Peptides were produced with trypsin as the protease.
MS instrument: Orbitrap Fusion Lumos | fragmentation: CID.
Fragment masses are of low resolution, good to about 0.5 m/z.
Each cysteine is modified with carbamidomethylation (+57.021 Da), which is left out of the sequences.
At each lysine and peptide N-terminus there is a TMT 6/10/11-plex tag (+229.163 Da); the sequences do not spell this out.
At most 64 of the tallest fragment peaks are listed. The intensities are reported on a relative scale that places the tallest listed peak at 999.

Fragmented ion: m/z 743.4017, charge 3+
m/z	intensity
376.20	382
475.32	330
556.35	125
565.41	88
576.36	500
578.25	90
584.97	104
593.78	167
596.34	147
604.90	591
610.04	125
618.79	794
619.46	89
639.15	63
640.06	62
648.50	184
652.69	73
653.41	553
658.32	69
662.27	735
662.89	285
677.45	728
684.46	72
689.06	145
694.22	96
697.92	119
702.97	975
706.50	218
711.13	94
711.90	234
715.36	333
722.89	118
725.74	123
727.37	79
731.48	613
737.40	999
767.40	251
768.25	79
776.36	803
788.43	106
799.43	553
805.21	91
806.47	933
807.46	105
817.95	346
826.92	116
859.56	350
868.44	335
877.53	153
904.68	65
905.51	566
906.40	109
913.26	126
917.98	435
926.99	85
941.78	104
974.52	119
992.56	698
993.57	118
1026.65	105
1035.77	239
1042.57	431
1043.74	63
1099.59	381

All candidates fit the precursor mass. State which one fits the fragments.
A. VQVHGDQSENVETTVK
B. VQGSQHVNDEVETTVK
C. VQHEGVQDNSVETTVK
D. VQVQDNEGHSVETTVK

Choice D, VQVQDNEGHSVETTVK. Ion types: b and y; matched: 17 for A, 12 for B, 15 for C and 24 for D.

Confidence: firm
Peak identities: 376.20: y(1) +K | 475.32: y(2) +V | 576.36: y(3) +T | 677.45: y(4) +T | 806.47: y(5) +E | 905.51: y(6) +V | 992.56: y(7) +S | 565.41: y(8)++ +H | 593.78: y(9)++ +G | 658.32: y(10)++ +E | 715.36: y(11)++ +N | 556.35: b(3) +VQV | 684.46: b(4) +Q | 799.43: b(5) +D | 1042.57: b(7) +NE | 1099.59: b(8) +G | 618.79: b(9)++ +H | 662.27: b(10)++ +S | 711.90: b(11)++ +V | 776.36: b(12)++ +E | 826.92: b(13)++ +T | 926.99: b(15)++ +TV | 788.43: y(5)-H2O | 974.52: y(7)-H2O | 706.50: y(11)-H2O++ | 610.04: b(9)-H2O++ | 767.40: b(12)-H2O++ | 877.53: b(14)++ or y(14)-H2O++ | 737.40: precursor-H2O+++ | 807.46: y(5) iso1 | 906.40: y(6) iso1 | 993.57: y(7) iso1 | 1043.74: b(7) iso1